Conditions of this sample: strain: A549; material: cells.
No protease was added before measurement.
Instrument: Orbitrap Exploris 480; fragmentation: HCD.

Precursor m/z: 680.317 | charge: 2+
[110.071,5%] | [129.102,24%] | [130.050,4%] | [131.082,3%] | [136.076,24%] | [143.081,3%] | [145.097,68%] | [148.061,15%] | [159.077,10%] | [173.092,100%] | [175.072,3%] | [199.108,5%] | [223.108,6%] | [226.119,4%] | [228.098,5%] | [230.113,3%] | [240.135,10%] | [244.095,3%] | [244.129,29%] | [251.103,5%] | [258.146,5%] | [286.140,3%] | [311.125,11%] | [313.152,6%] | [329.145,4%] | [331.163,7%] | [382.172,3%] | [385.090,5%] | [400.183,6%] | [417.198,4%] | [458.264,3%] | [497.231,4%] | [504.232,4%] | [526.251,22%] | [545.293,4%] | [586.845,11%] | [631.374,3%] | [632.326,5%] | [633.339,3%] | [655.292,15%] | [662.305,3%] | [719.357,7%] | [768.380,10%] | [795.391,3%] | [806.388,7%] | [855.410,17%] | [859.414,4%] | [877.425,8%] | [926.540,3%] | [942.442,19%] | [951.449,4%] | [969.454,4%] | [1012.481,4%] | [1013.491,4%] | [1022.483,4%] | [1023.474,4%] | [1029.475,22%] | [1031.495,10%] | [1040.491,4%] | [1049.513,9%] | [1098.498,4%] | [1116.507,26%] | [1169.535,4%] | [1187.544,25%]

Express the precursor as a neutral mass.
Applying (m/z − 1.00728) × 2 yields 1358.619 Da.

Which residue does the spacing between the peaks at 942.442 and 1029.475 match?
A gap of 87.033 fits serine (S), residue mass 87.032.

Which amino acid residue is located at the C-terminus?
Glutamate, i.e. E.

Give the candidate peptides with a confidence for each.
1. TAASSSSLEKSYE | 0.99

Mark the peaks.
- 130.050: y1-H2O
- 131.082: internal AS-CO
- 136.076: Y immonium
- 143.081: internal AA
- 145.097: a2
- 148.061: y1
- 159.077: internal AS
- 173.092: b2
- 175.072: internal SS
- 223.108: internal SY-CO
- 226.119: b3-H2O
- 230.113: internal AAS
- 240.135: internal EK-H2O
- 244.129: b3
- 251.103: internal SY
- 258.146: internal EK
- 311.125: y2
- 313.152: b4-H2O
- 331.163: b4
- 400.183: b5-H2O
- 417.198: internal SSLE
- 458.264: internal SLEK
- 526.251: y4
- 655.292: y5
- 768.380: y6
- 855.410: y7
- 942.442: y8
- 1029.475: y9
- 1031.495: b11-H2O
- 1049.513: b11
- 1098.498: y10-H2O
- 1116.507: y10
- 1169.535: y11-H2O
- 1187.544: y11

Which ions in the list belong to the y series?
y1, y2, y4, y5, y6, y7, y8, y9, y10 and y11.

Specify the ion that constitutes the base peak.
The peak at m/z 173.092 belongs to b2, i.e. the first 2 residues (TA), charge 1+.

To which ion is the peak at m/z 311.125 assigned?
Peak at m/z 311.125, assigned y2: the last 2 residues (YE), charge 1+.